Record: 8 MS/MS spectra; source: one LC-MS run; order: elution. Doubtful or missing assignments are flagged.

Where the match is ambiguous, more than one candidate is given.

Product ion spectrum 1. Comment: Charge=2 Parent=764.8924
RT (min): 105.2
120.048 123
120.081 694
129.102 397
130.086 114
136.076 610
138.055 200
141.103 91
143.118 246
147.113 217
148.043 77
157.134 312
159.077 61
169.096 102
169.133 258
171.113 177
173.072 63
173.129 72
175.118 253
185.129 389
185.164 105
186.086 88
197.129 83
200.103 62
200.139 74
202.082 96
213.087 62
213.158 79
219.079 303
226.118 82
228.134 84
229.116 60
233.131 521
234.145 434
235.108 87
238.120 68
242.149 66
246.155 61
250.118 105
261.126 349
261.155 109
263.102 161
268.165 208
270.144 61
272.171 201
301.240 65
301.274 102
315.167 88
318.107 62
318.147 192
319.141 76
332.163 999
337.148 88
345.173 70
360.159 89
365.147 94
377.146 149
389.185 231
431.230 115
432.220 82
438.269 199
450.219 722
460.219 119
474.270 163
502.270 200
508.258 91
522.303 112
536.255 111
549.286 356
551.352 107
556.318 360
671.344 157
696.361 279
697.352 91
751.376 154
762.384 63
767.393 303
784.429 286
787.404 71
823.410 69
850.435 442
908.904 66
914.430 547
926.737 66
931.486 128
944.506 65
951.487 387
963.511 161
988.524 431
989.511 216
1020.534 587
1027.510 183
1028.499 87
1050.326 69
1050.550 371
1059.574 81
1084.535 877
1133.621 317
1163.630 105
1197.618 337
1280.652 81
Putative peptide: GGSYLVTVNDYLAR as its M+1 isotope (confidence 90%)
Explained intensity: 14%
Backbone bonds with an ion: 9 of 13
Precursor neutral mass: 1527.770 Da (M+1 peak)
Stretches of unproven order: G1-S3, N9-D10, Y11-L12
Peak annotations:
Y immonium 136.076
y1+ 175.118
b3+ 202.082
y2+ 246.155
a4+ 337.148
b4+ 365.147
b5-H2O+ 460.219
y4+ 522.303
y6+ 751.376
y7+ 850.435
y8+ 951.487
y9+ 1050.550
y10+ 1163.630

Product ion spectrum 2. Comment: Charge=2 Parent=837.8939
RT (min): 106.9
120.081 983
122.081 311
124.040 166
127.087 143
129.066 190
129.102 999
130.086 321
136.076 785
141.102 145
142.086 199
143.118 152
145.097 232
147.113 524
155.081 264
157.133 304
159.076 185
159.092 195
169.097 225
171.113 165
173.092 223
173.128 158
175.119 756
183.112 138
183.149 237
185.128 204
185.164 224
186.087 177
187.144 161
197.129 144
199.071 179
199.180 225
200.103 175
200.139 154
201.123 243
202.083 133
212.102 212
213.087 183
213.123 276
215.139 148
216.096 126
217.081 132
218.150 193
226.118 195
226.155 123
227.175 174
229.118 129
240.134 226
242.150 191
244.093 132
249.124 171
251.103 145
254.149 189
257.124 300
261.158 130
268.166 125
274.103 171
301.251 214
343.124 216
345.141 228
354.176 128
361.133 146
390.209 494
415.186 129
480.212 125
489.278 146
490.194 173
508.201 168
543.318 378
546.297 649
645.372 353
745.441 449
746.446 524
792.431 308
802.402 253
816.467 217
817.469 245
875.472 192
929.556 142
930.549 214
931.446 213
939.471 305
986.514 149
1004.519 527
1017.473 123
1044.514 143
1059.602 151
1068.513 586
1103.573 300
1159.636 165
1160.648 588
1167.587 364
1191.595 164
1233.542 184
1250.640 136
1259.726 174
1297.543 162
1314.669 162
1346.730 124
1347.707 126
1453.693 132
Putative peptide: SGSEFVEM(ox)FVGVGASR (confidence 99%)
Explained intensity: 28%
Backbone bonds with an ion: 10 of 15
Precursor neutral mass: 1673.773 Da
Stretches of unproven order: S1-E4, G13-S15
Peak annotations:
F immonium 120.081
y1+ 175.119
internal GAS 216.096
internal GSE 274.103
b4-H2O+ 343.124
b4+ 361.133
y4+ 390.209
a5+ 480.212
y5+ 489.278
b5-H2O+ 490.194
b5+ 508.201
y6+ 546.297
y7+ 645.372
y8+ 792.431
y9-CH4SO+ 875.472
y9+ 939.471
y10-CH4SO+ 1004.519
y10+ 1068.513
y11+ 1167.587
y12+ 1314.669

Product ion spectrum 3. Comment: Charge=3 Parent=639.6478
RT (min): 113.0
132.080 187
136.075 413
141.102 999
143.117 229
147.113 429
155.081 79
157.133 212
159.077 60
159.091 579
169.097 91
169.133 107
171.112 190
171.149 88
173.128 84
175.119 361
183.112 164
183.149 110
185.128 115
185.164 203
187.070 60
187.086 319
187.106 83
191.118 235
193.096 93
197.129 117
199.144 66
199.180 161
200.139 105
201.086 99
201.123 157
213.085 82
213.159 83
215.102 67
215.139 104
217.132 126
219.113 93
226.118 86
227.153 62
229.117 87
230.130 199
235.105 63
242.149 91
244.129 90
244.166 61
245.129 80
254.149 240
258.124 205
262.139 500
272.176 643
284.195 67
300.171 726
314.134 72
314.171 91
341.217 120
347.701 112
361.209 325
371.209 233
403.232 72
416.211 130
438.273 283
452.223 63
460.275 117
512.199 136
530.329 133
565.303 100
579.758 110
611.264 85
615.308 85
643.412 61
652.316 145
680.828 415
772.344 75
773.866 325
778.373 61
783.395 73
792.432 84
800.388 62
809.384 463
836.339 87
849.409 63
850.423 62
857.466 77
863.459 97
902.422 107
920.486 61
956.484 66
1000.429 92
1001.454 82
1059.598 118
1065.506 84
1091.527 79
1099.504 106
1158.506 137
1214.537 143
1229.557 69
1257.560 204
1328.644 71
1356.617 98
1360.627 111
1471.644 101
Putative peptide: unidentified
Precursor neutral mass: 1915.922 Da

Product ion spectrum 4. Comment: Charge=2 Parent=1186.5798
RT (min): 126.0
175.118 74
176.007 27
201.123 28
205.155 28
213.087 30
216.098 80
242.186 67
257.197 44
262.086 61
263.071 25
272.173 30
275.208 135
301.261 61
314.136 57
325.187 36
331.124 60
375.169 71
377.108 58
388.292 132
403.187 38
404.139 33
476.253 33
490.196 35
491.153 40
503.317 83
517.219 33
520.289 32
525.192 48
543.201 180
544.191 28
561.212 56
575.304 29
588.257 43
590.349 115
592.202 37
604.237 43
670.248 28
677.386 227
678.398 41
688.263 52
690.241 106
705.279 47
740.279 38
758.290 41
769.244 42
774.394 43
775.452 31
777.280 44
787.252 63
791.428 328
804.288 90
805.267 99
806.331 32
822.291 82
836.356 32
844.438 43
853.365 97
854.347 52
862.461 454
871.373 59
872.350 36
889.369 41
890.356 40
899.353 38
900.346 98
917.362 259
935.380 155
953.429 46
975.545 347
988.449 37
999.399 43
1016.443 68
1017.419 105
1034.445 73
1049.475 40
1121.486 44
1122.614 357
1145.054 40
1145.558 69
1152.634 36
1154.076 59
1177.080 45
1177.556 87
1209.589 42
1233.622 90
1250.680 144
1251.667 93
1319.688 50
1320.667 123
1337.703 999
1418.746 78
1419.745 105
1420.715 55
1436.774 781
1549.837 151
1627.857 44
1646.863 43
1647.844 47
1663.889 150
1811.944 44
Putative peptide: ETTNDM(ox)NIVSQFLANSSDLKK as its M+1 isotope (confidence 99%)
Explained intensity: 74%
Backbone bonds with an ion: 15 of 20
Precursor neutral mass: 2371.145 Da (M+1 peak)
Stretches of unproven order: E1-D5
Peak annotations:
b2-H2O+ 213.087
internal TN 216.098
internal LK 242.186
y2-H2O+ 257.197
internal M(ox)N 262.086
internal DM(ox) 263.071
y2+ 275.208
b3-H2O+ 314.136
internal TND 331.124
internal M(ox)NI 375.169
y3+ 388.292
internal NSSD 404.139
internal SQFL 476.253
internal DM(ox)NI 490.196
internal NDM(ox)N 491.153
y4+ 503.317
b5-H2O+ 543.201
b5-NH3+ 544.191
b5+ 561.212
y5+ 590.349
y6+ 677.386
b6-H2O+ 690.241
b7-CH4SO+ 758.290
y7-NH3+ 774.394
y7+ 791.428
b7-H2O+ 804.288
b7-NH3+ 805.267
b7+ 822.291
y8+ 862.461
b8-CH4SO+ 871.373
b8-H2O+ 917.362
b8+ 935.380
y9+ 975.545
b9-H2O+ 1016.443
b9-NH3+ 1017.419
b9+ 1034.445
b10+ 1121.486
y10+ 1122.614
precursor-CH4SO++ 1154.076
precursor-H2O++ 1177.080
precursor-NH3++ 1177.556
y11+ 1250.680
y12-H2O+ 1319.688
y12-NH3+ 1320.667
y12+ 1337.703
y13-H2O+ 1418.746
y13-NH3+ 1419.745
y13+ 1436.774
y15-NH3+ 1646.863
y15+ 1663.889

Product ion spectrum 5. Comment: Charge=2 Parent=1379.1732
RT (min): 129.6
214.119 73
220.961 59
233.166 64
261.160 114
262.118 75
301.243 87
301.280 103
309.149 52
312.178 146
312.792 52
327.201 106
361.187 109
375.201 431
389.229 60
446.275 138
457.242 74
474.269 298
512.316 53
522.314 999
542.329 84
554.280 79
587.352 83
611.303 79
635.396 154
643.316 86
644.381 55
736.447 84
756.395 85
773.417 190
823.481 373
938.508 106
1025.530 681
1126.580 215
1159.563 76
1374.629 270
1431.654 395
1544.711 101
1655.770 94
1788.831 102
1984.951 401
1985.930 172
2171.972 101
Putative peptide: IFNVLGEPVDELGPC(triox)TSDSTLPIHR (confidence 90%)
Explained intensity: 86%
Backbone bonds with an ion: 18 of 24
Precursor neutral mass: 2756.332 Da
Stretches of unproven order: I1-F2, P8-V9, D10-E11, P14-C15, P22-I23, H24-R25
Peak annotations:
internal NV 214.119
a2+ 233.166
b2+ 261.160
internal FN 262.118
y2+ 312.178
internal NVL 327.201
internal FNV 361.187
b3+ 375.201
a4+ 446.275
b4-NH3+ 457.242
b4+ 474.269
y4+ 522.314
internal PVDEL 554.280
b5+ 587.352
internal PVDELG 611.303
y5+ 635.396
b6+ 644.381
y6+ 736.447
b7-NH3+ 756.395
b7+ 773.417
y7+ 823.481
y8+ 938.508
y9+ 1025.530
y10+ 1126.580
y12+ 1374.629
y13+ 1431.654
y14+ 1544.711
y15-H2O+ 1655.770
y16+ 1788.831
y18+ 1984.951

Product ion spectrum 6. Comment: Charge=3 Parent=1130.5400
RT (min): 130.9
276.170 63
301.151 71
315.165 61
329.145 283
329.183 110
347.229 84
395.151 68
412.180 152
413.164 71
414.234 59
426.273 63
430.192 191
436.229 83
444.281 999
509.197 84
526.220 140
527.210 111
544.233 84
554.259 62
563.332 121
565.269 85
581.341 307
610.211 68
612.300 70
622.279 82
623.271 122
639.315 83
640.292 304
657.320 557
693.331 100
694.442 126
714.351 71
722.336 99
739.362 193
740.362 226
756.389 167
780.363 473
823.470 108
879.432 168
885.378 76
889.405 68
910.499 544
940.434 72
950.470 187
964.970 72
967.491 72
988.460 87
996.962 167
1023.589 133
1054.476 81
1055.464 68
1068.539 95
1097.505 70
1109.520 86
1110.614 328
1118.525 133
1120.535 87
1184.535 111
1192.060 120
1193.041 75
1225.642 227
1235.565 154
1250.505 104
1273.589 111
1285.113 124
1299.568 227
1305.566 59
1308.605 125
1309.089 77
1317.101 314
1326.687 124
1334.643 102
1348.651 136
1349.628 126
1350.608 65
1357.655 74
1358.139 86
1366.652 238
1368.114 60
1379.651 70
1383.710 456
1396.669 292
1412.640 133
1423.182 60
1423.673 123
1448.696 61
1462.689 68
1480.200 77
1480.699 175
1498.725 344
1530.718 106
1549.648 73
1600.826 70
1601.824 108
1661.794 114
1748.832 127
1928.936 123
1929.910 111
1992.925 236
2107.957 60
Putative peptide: DNVTNLVSYFKDPM(ox)SYDGTDSISEIHPSIK as its M+1 isotope (confidence 70%); alternatively DNVTNLVSYFKDP(ox)MSYDGTDSISEIHPSIK as its M+1 isotope (confidence 30%)
These differ only in where the modification sits.
Precursor neutral mass: 3388.598 Da (M+1 peak)
Peak annotations (top candidate):
internal FK 276.170
a3+ 301.151
internal NVT 315.165
b3+ 329.145
internal TNL 329.183
y3+ 347.229
b4-H2O+ 412.180
b4-NH3+ 413.164
internal NLVS 414.234
y4-H2O+ 426.273
b4+ 430.192
y4+ 444.281
b5-H2O+ 526.220
b5-NH3+ 527.210
b5+ 544.233
internal YFKD 554.259
y5-H2O+ 563.332
y5+ 581.341
b6-H2O+ 639.315
b6-NH3+ 640.292
b6+ 657.320
b7-NH3+ 739.362
b7-NH3+ isotope 740.362
b7+ 756.389
y7+ 823.470
y8+ 910.499
y18-CH4SO++ 964.970
y18++ 996.962
y9+ 1023.589
y19++ 1054.476
y20-H2O++ 1109.520
y10+ 1110.614
y20++ 1118.525
y21++ 1192.060
y11+ 1225.642
y22++ 1273.589
y23-CH4SO++ 1285.113
y23-NH3++ 1308.605
y23++ 1317.101
y12+ 1326.687
y24-CH4SO++ 1334.643
y24-NH3++ 1358.139
y24++ 1366.652
b12-NH3+ 1379.651
y13+ 1383.710
b12+ 1396.669
y25++ 1423.182
y25++ isotope 1423.673
y26++ 1480.200
y26++ isotope 1480.699
y14+ 1498.725
y27++ 1530.718
y15+ 1661.794
y16+ 1748.832
y18+ 1992.925
y19+ 2107.957

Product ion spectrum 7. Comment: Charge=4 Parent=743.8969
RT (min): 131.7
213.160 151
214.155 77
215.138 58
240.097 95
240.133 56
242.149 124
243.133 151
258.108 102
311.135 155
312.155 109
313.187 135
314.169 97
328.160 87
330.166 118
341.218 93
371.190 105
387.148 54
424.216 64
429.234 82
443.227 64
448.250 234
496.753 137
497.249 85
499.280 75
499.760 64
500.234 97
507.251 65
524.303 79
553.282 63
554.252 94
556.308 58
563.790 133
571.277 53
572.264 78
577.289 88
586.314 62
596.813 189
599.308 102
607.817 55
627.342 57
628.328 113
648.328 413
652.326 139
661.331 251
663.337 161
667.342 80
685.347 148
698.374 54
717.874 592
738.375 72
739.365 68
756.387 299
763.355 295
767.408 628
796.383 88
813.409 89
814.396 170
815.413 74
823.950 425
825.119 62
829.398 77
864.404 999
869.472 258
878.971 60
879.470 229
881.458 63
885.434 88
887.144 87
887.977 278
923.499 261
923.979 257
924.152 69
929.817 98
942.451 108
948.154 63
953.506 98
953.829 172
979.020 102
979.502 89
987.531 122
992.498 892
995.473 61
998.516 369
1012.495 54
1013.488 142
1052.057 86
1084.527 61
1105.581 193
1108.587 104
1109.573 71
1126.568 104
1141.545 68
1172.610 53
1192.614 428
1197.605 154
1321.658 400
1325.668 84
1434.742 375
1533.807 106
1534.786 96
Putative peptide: LAEGEKQLEQAQLVIESIKTDAETTAR as its M+1 isotope (confidence 99%)
Explained intensity: 77%
Backbone bonds with an ion: 22 of 26
Precursor neutral mass: 2971.558 Da (M+1 peak)
Stretches of unproven order: L1-A2, T24-R27
Peak annotations:
internal LV 213.160
internal QL-CO 214.155
internal LE-CO 215.138
internal EQ-H2O 240.097
internal QL 242.149
internal LE 243.133
internal EQ 258.108
internal IES-H2O 312.155
internal AQL 313.187
b3+ 314.169
internal QAQ 328.160
internal IES 330.166
internal QLV 341.218
b4+ 371.190
internal AEGE 387.148
internal VIES 429.234
internal GEKQ 443.227
y4+ 448.250
y9++ 496.753
b9++ 499.760
b5+ 500.234
b10++ 563.790
y5+ 577.289
y11++ 596.813
b11++ 599.308
b6+ 628.328
y6+ 648.328
y12-H2O++ 652.326
y12++ 661.331
b12++ 663.337
y13++ 717.874
b7-H2O+ 738.375
b7-NH3+ 739.365
b7+ 756.387
y7+ 763.355
y14++ 767.408
y15++ 823.950
y8+ 864.404
b8+ 869.472
y16-H2O++ 878.971
y16-NH3++ 879.470
y16++ 887.977
y17++ 923.499
y25+++ 929.817
y18-NH3++ 979.020
y18++ 987.531
y9+ 992.498
b9+ 998.516
y19++ 1052.057
y10+ 1105.581
y20++ 1108.587
b10+ 1126.568
y21++ 1172.610
y11+ 1192.614
b11+ 1197.605
y12+ 1321.658
b12+ 1325.668
y13+ 1434.742
y14+ 1533.807

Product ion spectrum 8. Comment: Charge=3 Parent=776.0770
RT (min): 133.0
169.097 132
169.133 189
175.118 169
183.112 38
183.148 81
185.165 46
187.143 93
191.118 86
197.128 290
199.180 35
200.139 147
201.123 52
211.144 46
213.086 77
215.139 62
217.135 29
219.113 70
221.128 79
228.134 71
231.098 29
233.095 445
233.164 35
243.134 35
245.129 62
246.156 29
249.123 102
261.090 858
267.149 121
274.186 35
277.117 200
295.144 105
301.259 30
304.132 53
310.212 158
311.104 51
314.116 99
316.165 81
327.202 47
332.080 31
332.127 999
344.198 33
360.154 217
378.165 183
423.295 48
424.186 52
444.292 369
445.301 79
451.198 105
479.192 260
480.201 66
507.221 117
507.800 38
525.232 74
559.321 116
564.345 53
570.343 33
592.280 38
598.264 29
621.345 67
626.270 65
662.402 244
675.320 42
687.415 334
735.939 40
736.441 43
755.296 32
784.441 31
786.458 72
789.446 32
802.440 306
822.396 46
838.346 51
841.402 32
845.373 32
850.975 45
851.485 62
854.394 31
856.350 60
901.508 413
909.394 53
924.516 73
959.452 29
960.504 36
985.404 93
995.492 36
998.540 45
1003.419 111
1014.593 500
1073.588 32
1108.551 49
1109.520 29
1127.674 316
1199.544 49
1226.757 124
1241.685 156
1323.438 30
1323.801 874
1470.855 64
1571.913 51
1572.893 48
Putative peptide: M(ox)P(ox)AFFETFPVILVDKDGIVR (confidence 90%)
Explained intensity: 80%
Backbone bonds with an ion: 17 of 19
Precursor neutral mass: 2325.209 Da
Stretches of unproven order: M1-P2, G17-I18
Peak annotations:
internal PV-CO 169.133
y1+ 175.118
internal AF-CO 191.118
internal PV 197.128
internal ET-H2O 213.086
internal FP-CO 217.135
internal AF 219.113
internal TF-CO 221.128
internal ET 231.098
a2+ 233.095
internal FP 245.129
internal TF 249.123
b2+ 261.090
internal FF-CO 267.149
y2+ 274.186
internal FE 277.117
internal FF 295.144
a3+ 304.132
internal PVI 310.212
b3-H2O+ 314.116
b3+ 332.127
internal FPV 344.198
internal FET-H2O 360.154
internal FET 378.165
internal PVIL 423.295
internal FFE 424.186
y4+ 444.292
a4+ 451.198
b4+ 479.192
y9++ 507.800
internal FFET 525.232
y5+ 559.321
y10++ 564.345
a5+ 598.264
b5+ 626.270
y12++ 662.402
y6+ 687.415
y13++ 735.939
y13++ isotope 736.441
b6+ 755.296
y14++ 786.458
y7+ 802.440
b7-H2O+ 838.346
y15++ 850.975
b7+ 856.350
y8+ 901.508
y16++ 924.516
b8-H2O+ 985.404
b8+ 1003.419
y9+ 1014.593
y10+ 1127.674
b10+ 1199.544
y11+ 1226.757
y12+ 1323.801
y13+ 1470.855
y14+ 1571.913

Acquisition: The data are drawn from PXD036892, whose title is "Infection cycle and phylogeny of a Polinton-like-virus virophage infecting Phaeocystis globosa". The sample: method: Q Exactive HF. Cleaved with trypsin. Fragmentation mode: HCD.